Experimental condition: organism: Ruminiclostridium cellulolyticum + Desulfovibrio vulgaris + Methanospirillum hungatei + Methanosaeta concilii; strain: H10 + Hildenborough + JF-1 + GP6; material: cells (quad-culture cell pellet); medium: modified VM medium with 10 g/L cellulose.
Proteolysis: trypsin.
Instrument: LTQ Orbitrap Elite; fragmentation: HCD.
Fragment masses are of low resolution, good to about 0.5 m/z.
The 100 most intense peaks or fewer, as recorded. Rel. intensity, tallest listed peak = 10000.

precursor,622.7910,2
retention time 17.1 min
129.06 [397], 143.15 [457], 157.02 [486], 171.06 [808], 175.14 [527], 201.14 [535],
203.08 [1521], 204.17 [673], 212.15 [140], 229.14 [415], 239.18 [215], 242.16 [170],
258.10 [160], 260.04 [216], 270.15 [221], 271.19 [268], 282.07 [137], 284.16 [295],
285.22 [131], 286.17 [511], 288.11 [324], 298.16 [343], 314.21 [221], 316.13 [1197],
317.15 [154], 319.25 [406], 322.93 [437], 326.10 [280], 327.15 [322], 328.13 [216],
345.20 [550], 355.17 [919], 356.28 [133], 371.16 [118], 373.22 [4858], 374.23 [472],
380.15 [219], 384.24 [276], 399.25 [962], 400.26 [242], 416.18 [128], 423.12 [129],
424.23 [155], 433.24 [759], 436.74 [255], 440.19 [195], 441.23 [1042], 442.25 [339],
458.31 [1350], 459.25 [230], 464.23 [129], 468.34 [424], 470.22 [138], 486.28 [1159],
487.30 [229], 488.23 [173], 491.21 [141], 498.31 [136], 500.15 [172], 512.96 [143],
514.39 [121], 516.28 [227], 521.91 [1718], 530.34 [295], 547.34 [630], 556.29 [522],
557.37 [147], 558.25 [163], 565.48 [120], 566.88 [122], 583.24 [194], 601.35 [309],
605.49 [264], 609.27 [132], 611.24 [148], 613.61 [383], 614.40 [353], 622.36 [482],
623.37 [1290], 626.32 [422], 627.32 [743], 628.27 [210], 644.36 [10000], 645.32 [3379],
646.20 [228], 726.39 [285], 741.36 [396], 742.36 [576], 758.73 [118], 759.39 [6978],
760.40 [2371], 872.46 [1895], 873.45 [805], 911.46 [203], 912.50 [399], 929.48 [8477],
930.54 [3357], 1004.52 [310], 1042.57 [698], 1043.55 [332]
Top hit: SDIGIN[Deamidated]PNNDGK [good, 95%]
Modifications: deamidation on N6; Molecular formula: C50H81N15O22; Calculated mass: 1243.5681 Da; Precursor mass error: -0.5 ppm
Peak annotations: 175.14 a2 | 203.08 b2 | 204.17 y2 | 288.11 a3 | 298.16 b3-H2O | 316.13 b3 | 319.25 y3 | 345.20 a4 | 355.17 b4-H2O | 356.28 b4-H2O M+1 | 373.22 b4 | 374.23 b4 M+1 | 433.24 y4 | 436.74 y8 2+ | 458.31 a5 | 468.34 b5-H2O | 486.28 b5 | 487.30 b5 M+1 | 521.91 y10 2+ | 530.34 y5-NH3 | 547.34 y5 | 601.35 b6 | 626.32 y6-H2O | 627.32 y6-NH3 | 628.27 y6-NH3 M+1 | 644.36 y6 | 645.32 y6 M+1 | 741.36 y7-H2O | 742.36 y7-NH3 | 759.39 y7 | 760.40 y7 M+1 | 872.46 y8 | 873.45 y8 M+1 | 911.46 y9-H2O | 912.50 y9-NH3 | 929.48 y9 | 930.54 y9 M+1 | 1042.57 y10 | 1043.55 y10 M+1